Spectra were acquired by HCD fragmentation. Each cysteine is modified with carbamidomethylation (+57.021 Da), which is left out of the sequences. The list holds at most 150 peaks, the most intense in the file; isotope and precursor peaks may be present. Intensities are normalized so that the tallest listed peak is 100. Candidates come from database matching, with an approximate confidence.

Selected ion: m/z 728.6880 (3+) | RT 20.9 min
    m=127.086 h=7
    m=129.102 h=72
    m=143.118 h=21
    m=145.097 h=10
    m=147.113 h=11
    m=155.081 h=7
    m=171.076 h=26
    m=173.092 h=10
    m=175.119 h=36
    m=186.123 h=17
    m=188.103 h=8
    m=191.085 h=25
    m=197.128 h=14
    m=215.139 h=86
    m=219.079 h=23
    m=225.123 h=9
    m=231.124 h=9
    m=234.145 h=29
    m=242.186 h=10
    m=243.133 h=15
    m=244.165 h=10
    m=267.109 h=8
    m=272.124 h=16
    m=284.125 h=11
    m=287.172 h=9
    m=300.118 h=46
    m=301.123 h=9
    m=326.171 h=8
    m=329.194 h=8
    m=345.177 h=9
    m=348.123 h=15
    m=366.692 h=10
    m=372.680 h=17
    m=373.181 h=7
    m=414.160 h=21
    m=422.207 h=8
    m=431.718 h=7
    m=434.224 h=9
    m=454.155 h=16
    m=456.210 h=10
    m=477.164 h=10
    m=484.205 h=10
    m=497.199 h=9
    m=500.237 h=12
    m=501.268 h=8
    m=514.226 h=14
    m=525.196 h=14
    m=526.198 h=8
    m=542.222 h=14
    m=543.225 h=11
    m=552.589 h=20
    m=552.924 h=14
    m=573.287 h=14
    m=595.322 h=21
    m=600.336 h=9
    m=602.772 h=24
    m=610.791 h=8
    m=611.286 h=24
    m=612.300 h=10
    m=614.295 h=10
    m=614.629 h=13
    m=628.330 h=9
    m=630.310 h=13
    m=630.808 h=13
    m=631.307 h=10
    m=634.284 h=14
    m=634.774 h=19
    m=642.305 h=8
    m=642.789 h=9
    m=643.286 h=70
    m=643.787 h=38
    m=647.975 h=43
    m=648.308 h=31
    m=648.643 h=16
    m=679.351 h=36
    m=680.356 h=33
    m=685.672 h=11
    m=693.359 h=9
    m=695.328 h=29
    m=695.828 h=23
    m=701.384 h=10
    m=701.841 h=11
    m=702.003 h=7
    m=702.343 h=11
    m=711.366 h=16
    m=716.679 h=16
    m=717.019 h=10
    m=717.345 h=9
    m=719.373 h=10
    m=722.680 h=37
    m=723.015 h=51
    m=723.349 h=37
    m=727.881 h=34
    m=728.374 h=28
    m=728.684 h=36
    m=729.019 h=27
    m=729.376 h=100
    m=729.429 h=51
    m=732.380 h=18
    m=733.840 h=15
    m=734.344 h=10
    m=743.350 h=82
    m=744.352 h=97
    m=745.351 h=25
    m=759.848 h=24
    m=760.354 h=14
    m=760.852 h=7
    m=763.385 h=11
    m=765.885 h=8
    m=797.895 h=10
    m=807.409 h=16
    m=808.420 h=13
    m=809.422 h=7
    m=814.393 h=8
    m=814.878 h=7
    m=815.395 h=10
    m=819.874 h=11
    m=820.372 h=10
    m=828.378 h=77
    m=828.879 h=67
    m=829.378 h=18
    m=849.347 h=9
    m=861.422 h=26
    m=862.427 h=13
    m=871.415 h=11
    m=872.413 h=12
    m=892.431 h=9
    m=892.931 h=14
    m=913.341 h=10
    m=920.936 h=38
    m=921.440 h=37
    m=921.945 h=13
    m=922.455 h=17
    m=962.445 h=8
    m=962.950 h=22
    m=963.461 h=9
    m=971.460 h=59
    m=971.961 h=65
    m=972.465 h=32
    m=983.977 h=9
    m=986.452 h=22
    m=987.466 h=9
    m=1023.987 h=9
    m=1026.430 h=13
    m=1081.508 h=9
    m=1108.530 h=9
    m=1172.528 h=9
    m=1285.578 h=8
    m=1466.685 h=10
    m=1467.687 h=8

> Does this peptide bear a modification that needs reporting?
No, there is none to report.

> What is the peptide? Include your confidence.
EITGKHEERQDEHGYISR 0.99

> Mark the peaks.
m/z 175.119: y1
m/z 215.139: a2
m/z 225.123: b2-H2O
m/z 243.133: b2
m/z 287.172: internal TGK
m/z 326.171: b3-H2O
m/z 366.692: y6^2
m/z 422.207: y7-H2O^2
m/z 595.322: y5
m/z 614.295: y15^3
m/z 614.629: y15^3 isotope
m/z 630.808: y10^2
m/z 631.307: y10^2 isotope
m/z 647.975: y16^3
m/z 648.308: y16^3 isotope
m/z 648.643: y16^3 2nd isotope
m/z 685.672: y17^3
m/z 695.328: y11^2
m/z 695.828: y11^2 isotope
m/z 722.680: parent-H2O^3
m/z 723.015: parent-H2O^3 isotope
m/z 723.349: parent-H2O^3 2nd isotope
m/z 728.684: parent^3
m/z 729.019: parent^3 isotope
m/z 732.380: y6
m/z 759.848: y12^2
m/z 760.354: y12^2 isotope
m/z 760.852: y12^2 2nd isotope
m/z 814.878: b14-H2O^2
m/z 828.378: y13^2
m/z 828.879: y13^2 isotope
m/z 829.378: y13^2 2nd isotope
m/z 861.422: y7
m/z 862.427: y7 isotope
m/z 892.431: y14^2
m/z 892.931: y14^2 isotope
m/z 920.936: y15^2
m/z 921.440: y15^2 isotope
m/z 921.945: y15^2 2nd isotope
m/z 962.950: y16-NH3^2
m/z 971.460: y16^2
m/z 971.961: y16^2 isotope
m/z 972.465: y16^2 2nd isotope